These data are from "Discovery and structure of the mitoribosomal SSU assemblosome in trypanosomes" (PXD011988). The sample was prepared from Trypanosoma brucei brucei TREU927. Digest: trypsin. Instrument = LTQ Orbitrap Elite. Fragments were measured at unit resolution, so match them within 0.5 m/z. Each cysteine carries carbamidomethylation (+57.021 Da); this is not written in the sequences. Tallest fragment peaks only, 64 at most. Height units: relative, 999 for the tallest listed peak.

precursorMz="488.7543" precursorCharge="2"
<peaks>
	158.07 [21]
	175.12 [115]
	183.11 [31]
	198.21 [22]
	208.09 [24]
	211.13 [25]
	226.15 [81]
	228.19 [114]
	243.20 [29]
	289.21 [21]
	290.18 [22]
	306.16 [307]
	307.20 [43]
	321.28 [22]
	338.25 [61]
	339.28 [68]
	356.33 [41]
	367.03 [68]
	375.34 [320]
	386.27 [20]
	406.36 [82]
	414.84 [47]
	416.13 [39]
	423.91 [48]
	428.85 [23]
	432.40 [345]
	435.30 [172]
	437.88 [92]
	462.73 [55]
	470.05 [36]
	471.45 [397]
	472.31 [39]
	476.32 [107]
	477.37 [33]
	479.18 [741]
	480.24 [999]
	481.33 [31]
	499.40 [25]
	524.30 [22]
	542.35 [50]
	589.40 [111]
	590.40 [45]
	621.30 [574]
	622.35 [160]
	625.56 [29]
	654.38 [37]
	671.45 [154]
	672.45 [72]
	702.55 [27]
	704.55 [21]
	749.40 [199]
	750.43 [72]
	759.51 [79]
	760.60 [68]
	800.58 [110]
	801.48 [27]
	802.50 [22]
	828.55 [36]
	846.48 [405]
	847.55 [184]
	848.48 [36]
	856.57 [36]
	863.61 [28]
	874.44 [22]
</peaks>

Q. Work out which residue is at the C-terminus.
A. Arginine, written R.

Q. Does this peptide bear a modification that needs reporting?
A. No reportable modification.

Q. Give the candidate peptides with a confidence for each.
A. LNKWEMR
Conf.: 99%
Runners-up: none in contention

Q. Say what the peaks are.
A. y1-NH3 158.07; y1 175.12; b2-NH3 211.13; b2 228.19; y2-NH3 289.21; y2 306.16; b3-H2O 338.25; b3-NH3 339.28; b3 356.33; y5++ 375.34; y6++ 432.40; y3 435.30; p-H2O++ 480.24; b4-H2O 524.30; b4 542.35; y4 621.30; y4 M+1 622.35; b5-NH3 654.38; b5 671.45; b5 M+1 672.45; y5 749.40; y5 M+1 750.43

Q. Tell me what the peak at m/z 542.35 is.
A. The signal at m/z 542.35 corresponds to b4, namely the first 4 residues (LNKW), charge 1+.

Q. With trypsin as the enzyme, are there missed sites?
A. Count: 1. Location: after K3.